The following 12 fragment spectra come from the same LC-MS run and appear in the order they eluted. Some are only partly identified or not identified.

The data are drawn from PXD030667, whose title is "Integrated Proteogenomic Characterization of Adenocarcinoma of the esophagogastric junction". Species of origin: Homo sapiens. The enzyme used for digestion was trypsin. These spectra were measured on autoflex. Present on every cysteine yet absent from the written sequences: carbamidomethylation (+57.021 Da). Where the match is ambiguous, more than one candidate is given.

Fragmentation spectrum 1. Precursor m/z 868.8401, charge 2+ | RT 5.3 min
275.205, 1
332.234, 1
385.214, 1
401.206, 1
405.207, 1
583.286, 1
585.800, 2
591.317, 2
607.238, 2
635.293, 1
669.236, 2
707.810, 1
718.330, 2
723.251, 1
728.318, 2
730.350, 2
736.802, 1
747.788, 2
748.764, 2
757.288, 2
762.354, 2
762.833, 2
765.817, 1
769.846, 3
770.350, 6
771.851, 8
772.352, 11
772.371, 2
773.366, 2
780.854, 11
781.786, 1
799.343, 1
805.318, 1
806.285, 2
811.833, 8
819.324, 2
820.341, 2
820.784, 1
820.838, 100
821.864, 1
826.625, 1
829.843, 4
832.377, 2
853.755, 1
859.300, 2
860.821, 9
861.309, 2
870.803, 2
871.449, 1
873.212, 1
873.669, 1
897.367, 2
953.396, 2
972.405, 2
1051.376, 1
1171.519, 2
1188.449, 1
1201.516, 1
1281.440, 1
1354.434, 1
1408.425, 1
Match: GPS(+79.97)ATPVDCS(+79.97)LCGKK
Match confidence: uncertain
Alternatives: GPSAT(+79.97)PVDCS(+79.97)LCGKK, uncertain
Positional isomers that this scan does not fully resolve.
Fragment ions, taking the likeliest candidate:
275.205 y2
332.234 y3
772.352 y6
805.318 b8

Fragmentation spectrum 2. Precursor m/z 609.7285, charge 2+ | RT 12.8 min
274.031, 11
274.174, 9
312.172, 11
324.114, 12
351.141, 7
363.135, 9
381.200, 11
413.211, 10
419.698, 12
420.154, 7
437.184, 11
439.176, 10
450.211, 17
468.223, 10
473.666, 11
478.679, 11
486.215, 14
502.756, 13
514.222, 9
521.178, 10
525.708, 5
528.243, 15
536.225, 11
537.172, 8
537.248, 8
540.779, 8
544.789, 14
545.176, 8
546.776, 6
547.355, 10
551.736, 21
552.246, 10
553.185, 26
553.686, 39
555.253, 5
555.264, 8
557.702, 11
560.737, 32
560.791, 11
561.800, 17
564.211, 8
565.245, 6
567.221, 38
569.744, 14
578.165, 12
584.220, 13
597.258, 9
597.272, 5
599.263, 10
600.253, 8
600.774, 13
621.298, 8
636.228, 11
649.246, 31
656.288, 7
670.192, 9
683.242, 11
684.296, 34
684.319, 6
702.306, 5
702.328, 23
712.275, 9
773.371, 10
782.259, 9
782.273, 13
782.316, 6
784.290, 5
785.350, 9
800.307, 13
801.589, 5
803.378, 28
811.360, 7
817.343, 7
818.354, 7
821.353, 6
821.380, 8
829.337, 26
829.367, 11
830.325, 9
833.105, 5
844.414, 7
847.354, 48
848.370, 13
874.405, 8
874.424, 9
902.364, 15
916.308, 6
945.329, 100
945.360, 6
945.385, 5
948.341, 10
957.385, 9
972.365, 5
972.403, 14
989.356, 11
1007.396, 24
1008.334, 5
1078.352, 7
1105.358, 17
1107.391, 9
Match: LCYSS(+79.97)DHEK
Match confidence: probable
Alternatives: LCYS(+79.97)SDHEK, outside chance
Positional isomers that this scan does not fully resolve.
Fragment ions, taking the likeliest candidate:
413.211 y3
437.184 b3
528.243 y4
553.185 y8++
560.737 parent-H3PO4++
597.258 y5-H3PO4
684.296 y6-H3PO4
782.273 y6
847.354 y7-H3PO4
945.329 y7
1007.396 y8-H3PO4
1105.358 y8

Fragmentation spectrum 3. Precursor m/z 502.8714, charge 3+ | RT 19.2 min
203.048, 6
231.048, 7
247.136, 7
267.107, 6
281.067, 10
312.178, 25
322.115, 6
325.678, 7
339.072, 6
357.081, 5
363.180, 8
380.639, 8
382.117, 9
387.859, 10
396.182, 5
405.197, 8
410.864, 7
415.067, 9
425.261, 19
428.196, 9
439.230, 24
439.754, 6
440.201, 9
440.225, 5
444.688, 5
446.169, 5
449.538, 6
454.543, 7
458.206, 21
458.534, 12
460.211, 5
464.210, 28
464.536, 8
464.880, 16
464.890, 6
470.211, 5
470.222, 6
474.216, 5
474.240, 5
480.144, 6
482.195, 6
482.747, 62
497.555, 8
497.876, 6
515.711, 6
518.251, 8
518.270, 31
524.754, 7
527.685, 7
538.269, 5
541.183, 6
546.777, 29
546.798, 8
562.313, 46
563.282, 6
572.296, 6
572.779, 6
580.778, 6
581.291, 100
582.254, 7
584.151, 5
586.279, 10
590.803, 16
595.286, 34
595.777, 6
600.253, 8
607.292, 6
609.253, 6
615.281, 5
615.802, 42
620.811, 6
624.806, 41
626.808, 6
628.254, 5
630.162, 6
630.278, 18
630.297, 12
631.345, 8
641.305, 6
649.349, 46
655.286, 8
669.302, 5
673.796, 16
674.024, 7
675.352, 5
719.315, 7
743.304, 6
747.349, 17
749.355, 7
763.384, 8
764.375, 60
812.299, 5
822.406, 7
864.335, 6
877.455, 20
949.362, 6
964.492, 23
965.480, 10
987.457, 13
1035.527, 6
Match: CSS(+79.97)GASLDSHLHR
Match confidence: secure
Alternatives: none in contention
Fragment ions:
312.178 y2
415.067 b3
425.261 y3
439.230 y7++
470.222 parent-H3PO4+++
474.240 y8-NH3++
482.747 y8++
518.270 y9++
538.269 y10-NH3++
546.777 y10++
562.313 y4
581.291 y11-H3PO4++
624.806 y12-H3PO4++
630.162 b6
630.278 y11++
631.345 y5-H2O
649.349 y5
673.796 y12++
747.349 y6-NH3
764.375 y6
877.455 y7
964.492 y8
1035.527 y9

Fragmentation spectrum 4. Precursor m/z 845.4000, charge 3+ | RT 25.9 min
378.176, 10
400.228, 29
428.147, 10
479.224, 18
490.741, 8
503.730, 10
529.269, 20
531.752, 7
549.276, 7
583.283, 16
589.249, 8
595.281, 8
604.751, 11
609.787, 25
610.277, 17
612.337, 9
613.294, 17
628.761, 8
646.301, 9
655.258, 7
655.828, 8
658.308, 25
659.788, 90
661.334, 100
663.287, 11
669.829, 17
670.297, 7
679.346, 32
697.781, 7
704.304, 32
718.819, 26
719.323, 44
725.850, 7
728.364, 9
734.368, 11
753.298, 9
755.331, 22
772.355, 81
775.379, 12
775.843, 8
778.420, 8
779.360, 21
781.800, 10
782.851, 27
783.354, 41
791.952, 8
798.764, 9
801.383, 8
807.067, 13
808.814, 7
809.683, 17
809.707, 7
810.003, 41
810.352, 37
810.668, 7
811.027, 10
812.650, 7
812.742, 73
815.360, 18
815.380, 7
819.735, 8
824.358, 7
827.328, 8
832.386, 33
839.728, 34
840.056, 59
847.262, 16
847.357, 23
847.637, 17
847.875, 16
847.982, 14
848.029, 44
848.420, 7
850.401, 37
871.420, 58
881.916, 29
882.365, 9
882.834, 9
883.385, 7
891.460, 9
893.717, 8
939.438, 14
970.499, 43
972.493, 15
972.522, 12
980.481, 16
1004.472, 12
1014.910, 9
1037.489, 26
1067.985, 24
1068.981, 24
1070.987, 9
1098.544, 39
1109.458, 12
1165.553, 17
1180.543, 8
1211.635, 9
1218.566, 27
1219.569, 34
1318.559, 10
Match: RQVEKEET(+79.97)NEIQVVNEEPQR
Match confidence: probable
Alternatives: none in contention
Fragment ions:
400.228 y3
529.269 y4
589.249 b9-NH3++
613.294 b10-H3PO4++
658.308 y5
669.829 b11-H3PO4++
718.819 b11++
719.323 b11++ 13C
755.331 y6-NH3
772.355 y6
782.851 b12++
783.354 b12++ 13C
812.742 parent-H3PO4+++
832.386 b13++
839.728 parent-NH3+++
840.056 parent-NH3+++ 13C
871.420 y7
881.916 b14++
970.499 y8
1067.985 b17++
1098.544 y9
1180.543 b19++
1211.635 y10

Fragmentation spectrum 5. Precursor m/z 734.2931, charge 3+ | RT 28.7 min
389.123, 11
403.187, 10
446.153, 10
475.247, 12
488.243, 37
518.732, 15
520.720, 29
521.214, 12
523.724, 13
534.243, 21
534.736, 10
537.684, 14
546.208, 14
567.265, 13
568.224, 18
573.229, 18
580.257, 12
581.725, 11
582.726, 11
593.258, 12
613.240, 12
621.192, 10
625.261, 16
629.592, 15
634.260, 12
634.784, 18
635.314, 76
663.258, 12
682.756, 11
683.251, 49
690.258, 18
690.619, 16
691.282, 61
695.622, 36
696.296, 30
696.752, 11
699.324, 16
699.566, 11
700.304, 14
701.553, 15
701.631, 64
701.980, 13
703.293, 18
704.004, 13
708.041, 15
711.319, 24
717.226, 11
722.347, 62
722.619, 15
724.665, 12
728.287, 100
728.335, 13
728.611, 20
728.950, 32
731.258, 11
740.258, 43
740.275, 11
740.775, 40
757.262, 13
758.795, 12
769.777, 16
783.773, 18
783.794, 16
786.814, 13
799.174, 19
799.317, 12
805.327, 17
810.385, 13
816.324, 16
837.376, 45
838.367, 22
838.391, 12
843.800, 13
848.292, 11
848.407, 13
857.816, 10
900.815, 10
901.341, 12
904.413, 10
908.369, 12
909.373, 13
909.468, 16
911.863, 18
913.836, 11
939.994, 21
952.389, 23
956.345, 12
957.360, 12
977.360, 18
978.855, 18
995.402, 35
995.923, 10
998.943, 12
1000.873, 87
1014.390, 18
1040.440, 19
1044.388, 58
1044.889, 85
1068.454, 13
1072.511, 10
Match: LSSSDRYS(+79.97)DASDDSFSEPR
Match confidence: favoured
Alternatives: LSSS(+79.97)DRYSDASDDSFSEPR, outside chance
Positional isomers that this scan does not fully resolve.
Fragment ions, taking the likeliest candidate:
488.243 y4
537.684 b9-NH3++
546.208 b9++
581.725 b10++
635.314 y5
682.756 b12++
691.282 b13-H3PO4++
696.752 y12++
701.631 parent-H3PO4+++
722.347 y6
728.287 parent-H2O+++
728.611 parent-NH3+++
728.950 parent-NH3+++ 13C
731.258 b13-H2O++
740.275 b13++
769.777 y13-NH3++
783.773 b14++
837.376 y7
908.369 y16-H3PO4++
913.836 y15++
952.389 y8
956.345 b17-H2O++
957.360 y16++
995.402 y18-H3PO4++
1000.873 y17++
1044.388 y18++
1044.889 y18++ 13C

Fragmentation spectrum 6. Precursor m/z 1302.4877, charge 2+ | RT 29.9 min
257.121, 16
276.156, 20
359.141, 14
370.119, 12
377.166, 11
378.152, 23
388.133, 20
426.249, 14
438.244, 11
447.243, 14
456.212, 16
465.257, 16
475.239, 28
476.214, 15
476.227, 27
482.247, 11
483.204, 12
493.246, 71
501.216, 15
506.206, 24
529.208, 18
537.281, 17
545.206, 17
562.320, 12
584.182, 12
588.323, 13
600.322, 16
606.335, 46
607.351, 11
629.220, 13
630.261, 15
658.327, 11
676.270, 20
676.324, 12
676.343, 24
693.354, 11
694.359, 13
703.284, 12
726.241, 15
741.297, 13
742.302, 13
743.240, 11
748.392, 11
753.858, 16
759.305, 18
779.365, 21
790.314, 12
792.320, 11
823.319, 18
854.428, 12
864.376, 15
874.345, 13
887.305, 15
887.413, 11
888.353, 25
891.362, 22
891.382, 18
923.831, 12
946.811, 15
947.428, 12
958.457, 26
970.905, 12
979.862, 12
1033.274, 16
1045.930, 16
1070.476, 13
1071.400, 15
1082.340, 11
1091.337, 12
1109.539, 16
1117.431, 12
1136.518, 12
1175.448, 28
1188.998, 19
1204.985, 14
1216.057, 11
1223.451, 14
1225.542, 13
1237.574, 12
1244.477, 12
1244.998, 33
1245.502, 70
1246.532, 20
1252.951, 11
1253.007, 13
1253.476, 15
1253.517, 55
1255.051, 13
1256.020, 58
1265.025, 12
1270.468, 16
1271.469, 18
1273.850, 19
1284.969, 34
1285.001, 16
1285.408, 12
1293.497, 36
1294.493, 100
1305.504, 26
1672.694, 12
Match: QQHVISTEEGDMMETNST(+79.97)DDEK
Match confidence: uncertain
Alternatives: QQHVISTEEGDMMETNS(+79.97)TDDEK, outside chance
Positional isomers that this scan does not fully resolve.
Fragment ions, taking the likeliest candidate:
257.121 b2
276.156 y2
465.257 a4
475.239 b4-H2O
476.227 b4-NH3
493.246 b4
506.206 y4
588.323 b5-H2O
606.335 b5
676.270 y6-H3PO4
676.343 b6-NH3
790.314 y7-H3PO4
891.362 y8-H3PO4
1109.539 b10
1253.517 parent-H3PO4++
1293.497 parent-H2O++

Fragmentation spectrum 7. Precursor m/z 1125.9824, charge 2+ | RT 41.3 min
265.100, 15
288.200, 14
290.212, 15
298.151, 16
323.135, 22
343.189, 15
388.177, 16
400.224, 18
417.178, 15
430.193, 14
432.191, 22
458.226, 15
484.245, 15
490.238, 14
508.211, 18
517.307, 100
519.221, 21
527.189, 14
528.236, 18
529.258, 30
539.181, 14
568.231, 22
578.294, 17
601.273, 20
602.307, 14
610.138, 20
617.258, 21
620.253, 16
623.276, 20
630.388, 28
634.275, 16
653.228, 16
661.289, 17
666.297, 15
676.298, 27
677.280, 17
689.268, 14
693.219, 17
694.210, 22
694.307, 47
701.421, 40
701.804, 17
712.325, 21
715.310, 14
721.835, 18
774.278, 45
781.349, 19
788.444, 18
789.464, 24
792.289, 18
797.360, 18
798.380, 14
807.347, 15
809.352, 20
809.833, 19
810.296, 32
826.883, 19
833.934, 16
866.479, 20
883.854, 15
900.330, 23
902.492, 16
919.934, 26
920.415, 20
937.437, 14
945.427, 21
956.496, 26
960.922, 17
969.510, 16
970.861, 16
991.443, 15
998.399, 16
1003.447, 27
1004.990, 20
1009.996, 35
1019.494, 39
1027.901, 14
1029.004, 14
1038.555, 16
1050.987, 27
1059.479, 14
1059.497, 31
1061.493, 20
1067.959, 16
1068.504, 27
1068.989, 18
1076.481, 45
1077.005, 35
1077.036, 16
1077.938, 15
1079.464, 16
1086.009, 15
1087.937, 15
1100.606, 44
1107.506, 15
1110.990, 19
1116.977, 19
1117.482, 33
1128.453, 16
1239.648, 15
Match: TGSS(+79.97)PNSVSSS(+79.97)PTNSAITQLR
Match confidence: outside chance
Alternatives: T(+79.97)GSSPNSVSSS(+79.97)PTNSAITQLR, outside chance; TGSS(+79.97)PNSVSS(+79.97)SPTNSAITQLR, outside chance; TGSS(+79.97)PNSVS(+79.97)SSPTNSAITQLR, outside chance
Positional isomers that this scan does not fully resolve.
Fragment ions, taking the likeliest candidate:
288.200 y2
388.177 int NSVS
517.307 y4
630.388 y5
693.219 b7-H2O
694.210 b7-NH3
701.421 y6
712.325 b8-H3PO4
788.444 y7
792.289 b8-H2O
810.296 b8
902.492 y8
919.934 y17++
1003.447 y18++
1077.005 parent-H3PO4++
1100.606 y10
1116.977 parent-H2O++
1117.482 parent-NH3++

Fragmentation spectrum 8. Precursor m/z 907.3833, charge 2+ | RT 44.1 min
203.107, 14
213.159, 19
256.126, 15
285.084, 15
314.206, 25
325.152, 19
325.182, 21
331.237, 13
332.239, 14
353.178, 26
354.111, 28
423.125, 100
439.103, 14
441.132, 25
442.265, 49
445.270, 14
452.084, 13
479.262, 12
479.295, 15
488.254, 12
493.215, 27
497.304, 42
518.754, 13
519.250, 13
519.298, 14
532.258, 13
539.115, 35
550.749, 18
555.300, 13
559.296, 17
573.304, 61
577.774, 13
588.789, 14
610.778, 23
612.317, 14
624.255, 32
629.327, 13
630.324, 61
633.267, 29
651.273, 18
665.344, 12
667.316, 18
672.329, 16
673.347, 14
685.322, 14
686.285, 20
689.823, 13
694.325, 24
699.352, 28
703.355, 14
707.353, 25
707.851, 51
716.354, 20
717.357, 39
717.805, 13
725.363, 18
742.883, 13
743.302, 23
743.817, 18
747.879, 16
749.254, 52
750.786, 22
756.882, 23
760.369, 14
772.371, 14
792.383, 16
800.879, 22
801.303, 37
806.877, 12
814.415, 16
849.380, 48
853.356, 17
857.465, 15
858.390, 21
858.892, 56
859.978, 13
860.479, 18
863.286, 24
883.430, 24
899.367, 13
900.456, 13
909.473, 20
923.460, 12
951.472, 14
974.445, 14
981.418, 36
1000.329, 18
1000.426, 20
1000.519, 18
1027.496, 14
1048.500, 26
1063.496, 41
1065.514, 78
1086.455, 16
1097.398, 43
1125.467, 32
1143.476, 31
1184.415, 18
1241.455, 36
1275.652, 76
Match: VLTQMGSPHNPISS(+79.97)VS(+79.97)
Match confidence: uncertain
Alternatives: VLTQMGSPHNPIS(+79.97)S(+79.97)VS, uncertain
Positional isomers that this scan does not fully resolve.
Fragment ions, taking the likeliest candidate:
213.159 b2
285.084 y2
314.206 b3
354.111 y3-H3PO4
441.132 y4-H3PO4
442.265 b4
452.084 y3
539.115 y4
555.300 b5-H2O
559.296 int PHNPI
573.304 b5
612.317 b6-H2O
629.327 b12-H2O++
630.324 b6
651.273 y6-H3PO4
699.352 b7-H2O
716.354 b14-H3PO4++
717.357 b7
749.254 y6
750.786 y13++
801.303 y14++
814.415 b8
858.390 parent-H3PO4++
863.286 y7
951.472 b9
1048.500 b10-NH3
1065.514 b10
1086.455 y10-H3PO4
1097.398 y9
1143.476 y11-H3PO4
1241.455 y11
1275.652 b12

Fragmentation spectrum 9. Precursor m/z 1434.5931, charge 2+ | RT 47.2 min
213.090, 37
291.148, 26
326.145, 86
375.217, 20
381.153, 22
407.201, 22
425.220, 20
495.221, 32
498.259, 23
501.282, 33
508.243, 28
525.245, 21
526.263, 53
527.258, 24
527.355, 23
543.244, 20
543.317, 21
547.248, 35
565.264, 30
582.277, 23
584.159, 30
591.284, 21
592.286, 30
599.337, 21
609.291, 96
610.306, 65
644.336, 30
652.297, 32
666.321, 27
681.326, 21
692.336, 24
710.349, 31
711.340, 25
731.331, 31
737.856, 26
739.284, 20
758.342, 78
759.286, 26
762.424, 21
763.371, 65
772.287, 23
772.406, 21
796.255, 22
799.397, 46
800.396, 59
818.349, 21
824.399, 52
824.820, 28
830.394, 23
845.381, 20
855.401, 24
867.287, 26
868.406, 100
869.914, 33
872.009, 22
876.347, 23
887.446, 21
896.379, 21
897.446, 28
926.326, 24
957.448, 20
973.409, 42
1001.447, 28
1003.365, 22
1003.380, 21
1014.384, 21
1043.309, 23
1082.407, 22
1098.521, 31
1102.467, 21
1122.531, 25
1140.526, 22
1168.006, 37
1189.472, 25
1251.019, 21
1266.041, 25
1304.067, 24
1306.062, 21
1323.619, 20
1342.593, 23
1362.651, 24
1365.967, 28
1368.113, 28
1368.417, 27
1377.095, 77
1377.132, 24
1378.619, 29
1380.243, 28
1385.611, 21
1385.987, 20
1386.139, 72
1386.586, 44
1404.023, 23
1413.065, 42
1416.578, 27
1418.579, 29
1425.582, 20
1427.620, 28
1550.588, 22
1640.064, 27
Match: SHTVTTTASSFAENFSTSS(+79.97)SSFAYDR
Match confidence: outside chance
Alternatives: SHTVTTTASSFAENFSTS(+79.97)SSSFAYDR, outside chance; SHTVTTTASSFAENFS(+79.97)TSSSSFAYDR, outside chance; SHTVTTTASSFAENFSTSSS(+79.97)SFAYDR, outside chance
Positional isomers that this scan does not fully resolve.
Fragment ions, taking the likeliest candidate:
326.145 b3
407.201 b4-H2O
425.220 b4
526.263 b5
609.291 b6-H2O
710.349 b7-H2O
758.342 y6
799.397 b8
845.381 y7
868.406 b9-H2O
1001.447 y9-H3PO4
1102.467 y10-H3PO4
1385.611 parent-H3PO4++
1425.582 parent-H2O++

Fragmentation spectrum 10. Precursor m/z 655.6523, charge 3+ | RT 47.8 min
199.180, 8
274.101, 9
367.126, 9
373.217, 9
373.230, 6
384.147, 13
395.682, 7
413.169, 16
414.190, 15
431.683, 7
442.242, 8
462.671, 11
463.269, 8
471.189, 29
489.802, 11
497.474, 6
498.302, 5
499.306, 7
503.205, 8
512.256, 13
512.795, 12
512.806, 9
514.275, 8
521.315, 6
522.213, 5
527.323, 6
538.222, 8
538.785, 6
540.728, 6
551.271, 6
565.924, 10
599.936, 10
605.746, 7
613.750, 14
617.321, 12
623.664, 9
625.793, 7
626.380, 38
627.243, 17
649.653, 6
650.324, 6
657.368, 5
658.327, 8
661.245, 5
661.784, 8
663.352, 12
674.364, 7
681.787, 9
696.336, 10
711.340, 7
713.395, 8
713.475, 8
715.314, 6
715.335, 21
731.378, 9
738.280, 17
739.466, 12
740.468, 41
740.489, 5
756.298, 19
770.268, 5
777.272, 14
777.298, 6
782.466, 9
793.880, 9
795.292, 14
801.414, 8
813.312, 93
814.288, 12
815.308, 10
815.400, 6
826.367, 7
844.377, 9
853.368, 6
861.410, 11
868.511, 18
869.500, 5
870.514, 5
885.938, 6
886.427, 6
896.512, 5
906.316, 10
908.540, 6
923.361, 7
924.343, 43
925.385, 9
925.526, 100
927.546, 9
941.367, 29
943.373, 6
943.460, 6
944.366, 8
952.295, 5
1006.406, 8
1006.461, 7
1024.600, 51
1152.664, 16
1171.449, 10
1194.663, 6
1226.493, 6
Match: KGVDLLLEGVQGESS(+79.97)PTR
Match confidence: probable
Alternatives: KGVDLLLEGVQGES(+79.97)SPTR, outside chance
Positional isomers that this scan does not fully resolve.
Fragment ions, taking the likeliest candidate:
274.101 int GES
373.217 y3
442.242 y4-H3PO4
462.671 y8-NH3++
463.269 b9++
471.189 y8++
512.806 b10++
522.213 y4-H2O
540.728 y10-NH3++
613.750 y11++
626.380 b6
627.243 y5
649.653 parent-H2O+++
658.327 y6-H3PO4
661.784 y12-NH3++
713.395 b14++
715.335 y7-H3PO4
738.280 y6-H2O
739.466 b7
756.298 y6
795.292 y7-H2O
813.312 y7
868.511 b8
923.361 y8-H2O
924.343 y8-NH3
925.526 b9
941.367 y8
1024.600 b10
1152.664 b11
1226.493 y11

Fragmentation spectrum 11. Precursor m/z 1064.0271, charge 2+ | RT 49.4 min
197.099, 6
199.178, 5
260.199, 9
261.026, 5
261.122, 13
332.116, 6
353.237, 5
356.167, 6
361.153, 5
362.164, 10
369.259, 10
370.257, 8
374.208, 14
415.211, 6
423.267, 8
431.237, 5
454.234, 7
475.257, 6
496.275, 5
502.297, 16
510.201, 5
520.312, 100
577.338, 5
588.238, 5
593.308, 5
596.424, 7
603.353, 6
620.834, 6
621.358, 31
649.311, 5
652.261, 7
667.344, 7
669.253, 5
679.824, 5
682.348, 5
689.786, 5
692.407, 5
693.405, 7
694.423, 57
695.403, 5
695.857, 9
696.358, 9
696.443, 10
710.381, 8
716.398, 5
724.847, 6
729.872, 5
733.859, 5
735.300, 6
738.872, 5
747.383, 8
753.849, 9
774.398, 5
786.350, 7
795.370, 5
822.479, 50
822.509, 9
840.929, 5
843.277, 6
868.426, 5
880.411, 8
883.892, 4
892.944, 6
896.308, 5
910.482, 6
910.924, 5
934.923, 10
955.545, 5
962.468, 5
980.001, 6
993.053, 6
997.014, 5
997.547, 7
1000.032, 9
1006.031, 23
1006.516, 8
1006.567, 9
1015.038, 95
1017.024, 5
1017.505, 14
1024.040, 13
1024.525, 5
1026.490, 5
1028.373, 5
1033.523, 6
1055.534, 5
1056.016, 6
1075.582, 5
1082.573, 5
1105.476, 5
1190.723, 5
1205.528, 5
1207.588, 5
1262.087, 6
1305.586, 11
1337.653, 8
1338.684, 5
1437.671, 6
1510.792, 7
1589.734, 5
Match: VIRPLDQPSS(+79.97)FDATPYIK
Match confidence: probable
Alternatives: VIRPLDQPS(+79.97)SFDATPYIK, outside chance
Positional isomers that this scan does not fully resolve.
Fragment ions, taking the likeliest candidate:
260.199 y2
261.122 int PY
369.259 b3
374.208 int PYI
423.267 y3
475.257 int TPYI
502.297 y4-H2O
520.312 y4
603.353 y5-H2O
621.358 y5
692.407 y6
694.423 b6
753.849 b13++
795.370 b14-H2O++
822.479 b7
1006.567 b9
1015.038 parent-H3PO4++
1055.534 parent-NH3++
1075.582 b10-H3PO4
1207.588 y11-H3PO4
1305.586 y11
1589.734 b14-H2O

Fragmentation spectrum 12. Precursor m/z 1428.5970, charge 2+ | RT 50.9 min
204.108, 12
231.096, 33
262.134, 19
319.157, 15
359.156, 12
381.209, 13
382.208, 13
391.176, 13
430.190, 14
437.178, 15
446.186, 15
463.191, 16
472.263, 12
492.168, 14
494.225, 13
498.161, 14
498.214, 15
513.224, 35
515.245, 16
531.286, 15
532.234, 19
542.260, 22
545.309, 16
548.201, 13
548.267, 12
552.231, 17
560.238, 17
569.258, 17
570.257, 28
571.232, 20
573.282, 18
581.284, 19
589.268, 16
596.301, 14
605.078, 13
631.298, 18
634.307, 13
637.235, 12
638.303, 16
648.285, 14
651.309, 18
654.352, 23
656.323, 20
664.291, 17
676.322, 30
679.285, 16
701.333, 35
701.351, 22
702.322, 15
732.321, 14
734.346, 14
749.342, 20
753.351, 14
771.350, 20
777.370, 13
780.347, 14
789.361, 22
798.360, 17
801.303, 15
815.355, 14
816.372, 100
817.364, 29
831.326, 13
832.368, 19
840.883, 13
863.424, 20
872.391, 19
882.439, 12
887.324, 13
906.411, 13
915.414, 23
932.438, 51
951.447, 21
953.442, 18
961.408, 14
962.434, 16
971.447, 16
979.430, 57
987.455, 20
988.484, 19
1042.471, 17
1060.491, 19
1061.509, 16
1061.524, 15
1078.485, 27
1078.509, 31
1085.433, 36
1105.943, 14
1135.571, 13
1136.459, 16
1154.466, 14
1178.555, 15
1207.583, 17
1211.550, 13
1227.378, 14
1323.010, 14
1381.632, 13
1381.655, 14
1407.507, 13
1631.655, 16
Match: TEATQGLDYVPSAGTIS(+79.97)PTSS(+79.97)LEEDK
Match confidence: favoured
Alternatives: TEATQGLDYVPSAGTIS(+79.97)PTS(+79.97)SLEEDK, outside chance; TEATQGLDYVPS(+79.97)AGTISPTSS(+79.97)LEEDK, outside chance
Positional isomers that this scan does not fully resolve.
Fragment ions, taking the likeliest candidate:
231.096 b2
262.134 y2
391.176 y3
430.190 int EATQ
513.224 b5-H2O
570.257 b6-H2O
571.232 b6-NH3
701.351 b7
702.322 y6-H3PO4
789.361 y7-H3PO4
798.360 b8-H2O
816.372 b8
840.883 y16-H3PO4++
887.324 y7
961.408 b9-H2O
979.430 b9
987.455 y9-H3PO4
1060.491 b10-H2O
1078.509 b10
1085.433 y9
1154.466 y10-H3PO4
1178.555 y22-H3PO4++